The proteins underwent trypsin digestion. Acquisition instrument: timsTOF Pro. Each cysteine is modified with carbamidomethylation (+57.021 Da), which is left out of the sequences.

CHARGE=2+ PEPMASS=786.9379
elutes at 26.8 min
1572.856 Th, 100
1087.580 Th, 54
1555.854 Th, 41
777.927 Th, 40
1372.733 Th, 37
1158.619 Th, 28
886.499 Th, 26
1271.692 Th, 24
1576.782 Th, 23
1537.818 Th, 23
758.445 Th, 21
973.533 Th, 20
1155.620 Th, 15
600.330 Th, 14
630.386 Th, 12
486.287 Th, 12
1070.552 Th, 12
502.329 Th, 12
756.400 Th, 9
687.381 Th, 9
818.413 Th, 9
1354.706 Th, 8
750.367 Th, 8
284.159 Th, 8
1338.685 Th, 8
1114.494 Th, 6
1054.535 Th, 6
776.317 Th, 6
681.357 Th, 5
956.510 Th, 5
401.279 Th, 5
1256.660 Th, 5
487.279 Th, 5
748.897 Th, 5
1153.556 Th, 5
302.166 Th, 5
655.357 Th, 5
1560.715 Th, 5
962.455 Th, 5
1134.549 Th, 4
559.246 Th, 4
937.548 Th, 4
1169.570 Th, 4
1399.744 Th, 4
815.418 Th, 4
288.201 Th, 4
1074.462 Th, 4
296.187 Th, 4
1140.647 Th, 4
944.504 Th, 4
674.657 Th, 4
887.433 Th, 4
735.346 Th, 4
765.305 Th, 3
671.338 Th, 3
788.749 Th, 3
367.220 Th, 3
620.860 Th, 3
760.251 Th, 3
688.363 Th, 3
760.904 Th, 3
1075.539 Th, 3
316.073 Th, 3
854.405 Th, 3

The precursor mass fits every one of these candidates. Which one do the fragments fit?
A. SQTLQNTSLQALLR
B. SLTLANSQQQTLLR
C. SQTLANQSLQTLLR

Candidate B, SLTLANSQQQTLLR. Tally of matched b and y ions: 1 for A, 14 for B and 3 for C.

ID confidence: almost certain
Peaks accounted for: 288.20 [y2], 401.28 [y3], 502.33 [y4], 630.39 [y5], 758.45 [y6], 886.50 [y7], 973.53 [y8], 1087.58 [y9], 1158.62 [y10], 1271.69 [y11], 1372.73 [y12], 302.17 [b3], 486.29 [b5], 600.33 [b6], 815.42 [b8], 956.51 [y8-NH3], 1070.55 [y9-NH3], 284.16 [b3-H2O], 777.93 [parent-H2O++], 1572.86 [parent]